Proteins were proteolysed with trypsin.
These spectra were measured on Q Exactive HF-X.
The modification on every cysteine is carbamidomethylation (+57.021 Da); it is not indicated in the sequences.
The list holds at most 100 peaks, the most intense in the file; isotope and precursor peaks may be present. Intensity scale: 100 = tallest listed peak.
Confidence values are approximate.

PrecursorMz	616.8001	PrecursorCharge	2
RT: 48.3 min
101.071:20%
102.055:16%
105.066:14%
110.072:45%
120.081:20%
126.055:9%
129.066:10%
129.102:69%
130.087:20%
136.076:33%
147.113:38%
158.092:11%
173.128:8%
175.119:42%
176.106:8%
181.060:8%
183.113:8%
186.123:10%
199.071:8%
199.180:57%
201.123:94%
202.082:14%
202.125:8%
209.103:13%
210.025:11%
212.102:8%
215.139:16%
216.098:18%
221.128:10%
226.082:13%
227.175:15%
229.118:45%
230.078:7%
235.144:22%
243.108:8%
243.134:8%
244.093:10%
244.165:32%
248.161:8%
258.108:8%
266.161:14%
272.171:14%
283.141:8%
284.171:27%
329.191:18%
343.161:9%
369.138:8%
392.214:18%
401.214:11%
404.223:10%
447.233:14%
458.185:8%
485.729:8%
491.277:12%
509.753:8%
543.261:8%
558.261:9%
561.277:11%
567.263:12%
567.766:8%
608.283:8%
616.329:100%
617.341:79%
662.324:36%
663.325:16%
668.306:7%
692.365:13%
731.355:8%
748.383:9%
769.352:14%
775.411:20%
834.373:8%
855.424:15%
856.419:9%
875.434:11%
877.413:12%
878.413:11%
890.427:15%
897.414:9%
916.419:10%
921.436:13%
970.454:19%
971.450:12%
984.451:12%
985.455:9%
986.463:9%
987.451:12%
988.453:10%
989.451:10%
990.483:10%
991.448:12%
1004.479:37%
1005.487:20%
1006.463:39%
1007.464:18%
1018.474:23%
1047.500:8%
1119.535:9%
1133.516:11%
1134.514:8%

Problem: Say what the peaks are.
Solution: 201.123 a2, 129.102 y1-H2O, 229.118 b2, 110.072 imm. H, 147.113 y1, 1004.479 y8, 662.324 y5, 136.076 imm. Y, 284.171 y2, 130.087 y1-NH3, 1005.487 y8 13C, 775.411 y6, 663.325 y5 13C, 102.055 imm. E, 890.427 y7, 447.233 y3, 266.161 y2-H2O, 987.451 y8-NH3, 567.263 y9^2, 561.277 y4, 1133.516 y9, 989.451 y8-NH3 13C2, 988.453 y8-NH3 13C, 343.161 b3, 558.261 y9-H2O^2, 202.125 a2 13C, 608.283 prec-NH3^2, 1134.514 y9 13C, 458.185 b4, 567.766 y9^2 13C

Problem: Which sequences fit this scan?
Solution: {"VENDLTNYHK": "very high"}

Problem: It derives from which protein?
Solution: F-actin-capping protein subunit alpha (DPMN_121042, A0A9D4GM09, Dreissena polymorpha), residues 121 to 130.